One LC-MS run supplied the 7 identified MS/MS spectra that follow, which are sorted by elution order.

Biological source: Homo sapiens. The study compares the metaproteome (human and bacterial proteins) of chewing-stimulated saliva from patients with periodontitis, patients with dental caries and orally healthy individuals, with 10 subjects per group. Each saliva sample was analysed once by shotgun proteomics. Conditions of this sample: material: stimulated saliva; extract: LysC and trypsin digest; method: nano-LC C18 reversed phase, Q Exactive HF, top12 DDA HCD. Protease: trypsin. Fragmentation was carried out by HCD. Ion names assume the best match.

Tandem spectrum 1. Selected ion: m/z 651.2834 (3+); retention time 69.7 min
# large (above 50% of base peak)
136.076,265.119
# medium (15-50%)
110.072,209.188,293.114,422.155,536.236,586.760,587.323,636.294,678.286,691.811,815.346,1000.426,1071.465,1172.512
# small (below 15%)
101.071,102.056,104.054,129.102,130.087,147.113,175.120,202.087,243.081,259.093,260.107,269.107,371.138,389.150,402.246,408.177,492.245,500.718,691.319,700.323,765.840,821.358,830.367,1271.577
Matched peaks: 175.120 is y1, 678.286 is y5, 815.346 is y6, 408.177 is y6++, 1000.426 is y8, 500.718 is y8++, 1071.465 is y9, 536.236 is y9++, 1172.512 is y10, 586.760 is y10++, 1271.577 is y11, 636.294 is y11++, 700.323 is y12++, 765.840 is y13++, 830.367 is y14++, 293.114 is b2, 422.155 is b3, 691.319 is y12-H2O++, 691.811 is y12-NH3++, 821.358 is y14-H2O++, 265.119 is a2, 259.093 is int. EE, 260.107 is int. MQ, 371.138 is int. EMQ-H2O, 389.150 is int. EMQ, 101.071 is immonium Q, 102.056 is immonium E, 104.054 is immonium M, 110.072 is immonium H, 136.076 is immonium Y
Candidate: YEEMQVTAGQHC(cam)DN(deam)LR
Certainty: 99%
Alternatives: -
Mods: carbamidomethylation on C12 and deamidation on N14 | Bonds covered: 10 of 15 | Source protein: Keratin, type II cuticular Hb4 (KRT84, Q9NSB2)

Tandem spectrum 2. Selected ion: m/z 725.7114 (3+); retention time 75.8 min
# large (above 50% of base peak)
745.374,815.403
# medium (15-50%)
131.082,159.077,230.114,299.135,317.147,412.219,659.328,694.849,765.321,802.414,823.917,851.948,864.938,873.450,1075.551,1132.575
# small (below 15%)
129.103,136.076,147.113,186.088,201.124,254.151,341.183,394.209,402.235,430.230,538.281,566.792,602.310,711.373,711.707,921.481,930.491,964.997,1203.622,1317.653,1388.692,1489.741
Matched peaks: 147.113 is y1, 1075.551 is y10, 538.281 is y10++, 1132.575 is y11, 566.792 is y11++, 1203.622 is y12, 602.310 is y12++, 1317.653 is y13, 659.328 is y13++, 1388.692 is y14, 694.849 is y14++, 1489.741 is y15, 745.374 is y15++, 823.917 is y16++, 873.450 is y17++, 159.077 is b2, 230.114 is b3, 317.147 is b4, 430.230 is b5, 129.103 is y1-H2O, 815.403 is y16-NH3++, 864.938 is y17-NH3++, 921.481 is y18-NH3++, 964.997 is y19-NH3++, 299.135 is b4-H2O, 412.219 is b5-H2O, 131.082 is a2, 402.235 is a5, 186.088 is int. AN, 201.124 is int. SL, 136.076 is immonium Y
Candidate: SAASLVR(cit)TANAGPPRPSSSGYK
Certainty: 99%
Alternatives: -
Mods: citrullination on R7 | Bonds covered: 12 of 21 | Source protein: Zinc finger protein 185 (ZNF185, O15231)

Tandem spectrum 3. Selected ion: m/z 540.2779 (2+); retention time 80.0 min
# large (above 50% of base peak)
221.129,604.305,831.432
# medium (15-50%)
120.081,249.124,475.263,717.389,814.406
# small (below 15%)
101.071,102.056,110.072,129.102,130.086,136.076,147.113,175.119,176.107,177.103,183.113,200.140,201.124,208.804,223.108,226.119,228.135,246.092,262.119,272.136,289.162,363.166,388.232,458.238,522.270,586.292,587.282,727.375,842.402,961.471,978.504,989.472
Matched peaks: 175.119 is y1, 289.162 is y2, 388.232 is y3, 475.263 is y4, 604.305 is y5, 717.389 is y6, 831.432 is y7, 978.504 is y8, 249.124 is b2, 363.166 is b3, 272.136 is y2-NH3, 586.292 is y5-H2O, 814.406 is y7-NH3, 961.471 is y8-NH3, 458.238 is b4-H2O, 587.282 is b5-H2O, 221.129 is a2, 200.140 is int. NI-CO, 228.135 is int. NI, 262.119 is int. FN, 120.081 is immonium F
Candidate: TFNIQ(deam)SVNR
Certainty: 99%
Alternatives: -
Mods: deamidation on Q5 | Bonds covered: 8 of 8 | Source protein: Alpha-2-macroglobulin-like protein 1 (A2ML1, A8K2U0)

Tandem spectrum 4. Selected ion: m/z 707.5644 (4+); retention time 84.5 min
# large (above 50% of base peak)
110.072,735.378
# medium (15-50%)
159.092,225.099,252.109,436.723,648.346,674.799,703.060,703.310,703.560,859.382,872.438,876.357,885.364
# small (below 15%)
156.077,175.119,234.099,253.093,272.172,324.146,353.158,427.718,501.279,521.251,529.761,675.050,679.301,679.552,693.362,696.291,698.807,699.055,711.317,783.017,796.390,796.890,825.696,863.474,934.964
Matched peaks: 175.119 is y1, 272.172 is y2, 501.279 is y4, 648.346 is y5, 735.378 is y6, 872.438 is y7, 436.723 is y7++, 529.761 is y8++, 711.317 is y16+++, 825.696 is y19+++, 859.382 is y20+++, 252.109 is b3, 353.158 is b4, 696.291 is b7, 885.364 is b15++, 427.718 is y7-H2O++, 521.251 is y8-NH3++, 234.099 is b3-H2O, 876.357 is b15-H2O++, 703.060 is parent-H2O++++, 703.310 is parent-NH3++++, 225.099 is int. HS, 324.146 is int. WH, 110.072 is immonium H, 159.092 is immonium W, 703.560 is parent-NH3++++ iso1
Candidate: GGHTEVDNC(cam)RYTYSEWHSFTQPR
Certainty: 90%
Alternatives: -
Mods: carbamidomethylation on C9 | Bonds covered: 10 of 22

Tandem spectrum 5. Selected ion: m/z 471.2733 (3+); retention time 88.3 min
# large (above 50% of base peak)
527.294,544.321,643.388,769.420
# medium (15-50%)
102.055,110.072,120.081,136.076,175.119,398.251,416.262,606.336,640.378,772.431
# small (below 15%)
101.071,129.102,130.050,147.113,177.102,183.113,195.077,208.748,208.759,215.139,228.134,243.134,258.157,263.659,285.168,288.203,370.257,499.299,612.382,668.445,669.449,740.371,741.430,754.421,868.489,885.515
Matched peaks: 175.119 is y1, 288.203 is y2, 416.262 is y3, 544.321 is y4, 643.388 is y5, 772.431 is y6, 885.515 is y7, 285.168 is b2, 398.251 is b3, 527.294 is b4, 640.378 is b5, 769.420 is b6, 868.489 is b7, 754.421 is y6-H2O, 370.257 is a3, 499.299 is a4, 612.382 is a5, 741.430 is a6, 215.139 is int. LE-CO, 228.134 is int. VQ, 243.134 is int. LE, 101.071 is immonium Q, 102.055 is immonium E
Candidate: RQLELEVQQLR
Certainty: 99%
Alternatives: -
Mods: none | Bonds covered: 9 of 10 | Source protein: Envoplakin (EVPL, Q92817)

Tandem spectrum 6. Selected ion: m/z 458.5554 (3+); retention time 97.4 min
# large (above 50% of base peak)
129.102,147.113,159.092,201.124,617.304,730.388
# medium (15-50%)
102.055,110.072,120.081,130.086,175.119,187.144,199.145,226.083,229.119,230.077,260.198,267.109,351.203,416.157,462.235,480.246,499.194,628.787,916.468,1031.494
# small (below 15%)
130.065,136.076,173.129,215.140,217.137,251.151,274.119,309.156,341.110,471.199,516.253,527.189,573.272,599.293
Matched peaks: 147.113 is y1, 351.203 is y3, 480.246 is y4, 617.304 is y5, 309.156 is y5++, 730.388 is y6, 916.468 is y7, 1031.494 is y8, 516.253 is y8++, 573.272 is y9++, 229.119 is b2, 129.102 is y1-H2O, 130.086 is y1-NH3, 462.235 is y4-H2O, 599.293 is y5-H2O, 628.787 is y10-H2O++, 201.124 is a2, 230.077 is int. ND, 251.151 is int. LH, 267.109 is int. HE, 416.157 is int. NDW, 471.199 is int. HEGF, 102.055 is immonium E, 110.072 is immonium H, 120.081 is immonium F, 159.092 is immonium W
Candidate: VQ(deam)NDWLHEGFK
Certainty: 99%
Alternatives: -
Mods: deamidation on Q2 | Bonds covered: 8 of 10 | Source protein: Guanylate-binding protein 6 (GBP6, Q6ZN66)

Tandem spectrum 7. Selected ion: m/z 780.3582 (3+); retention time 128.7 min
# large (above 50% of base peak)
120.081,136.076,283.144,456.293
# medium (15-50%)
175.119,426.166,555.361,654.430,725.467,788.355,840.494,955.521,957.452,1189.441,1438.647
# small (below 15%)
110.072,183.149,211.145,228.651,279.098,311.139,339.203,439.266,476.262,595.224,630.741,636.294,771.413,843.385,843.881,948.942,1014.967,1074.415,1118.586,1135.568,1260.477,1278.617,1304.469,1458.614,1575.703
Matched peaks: 175.119 is y1, 456.293 is y4, 228.651 is y4++, 555.361 is y5, 654.430 is y6, 725.467 is y7, 840.494 is y8, 955.521 is y9, 1118.586 is y10, 1278.617 is y11, 1438.647 is y12, 1575.703 is y13, 788.355 is y13++, 957.452 is y16++, 1014.967 is y17++, 311.139 is b2, 426.166 is b3, 439.266 is y4-NH3, 843.385 is y14-H2O++, 948.942 is y16-NH3++, 283.144 is a2, 183.149 is int. PL-CO, 211.145 is int. PL, 279.098 is int. YD, 339.203 is int. PLQ, 476.262 is int. PLQH, 636.294 is int. PLQHC(cam), 110.072 is immonium H, 120.081 is immonium F, 136.076 is immonium Y, 843.881 is y14-H2O++ iso1
Candidate: FYDPLQHC(cam)C(cam)YDDAVVPLAR
Certainty: 99%
Alternatives: -
Mods: carbamidomethylation on C8 and carbamidomethylation on C9 | Bonds covered: 13 of 18 | Source protein: Insulin growth factor-like family member 1 (IGFL1, Q6UW32)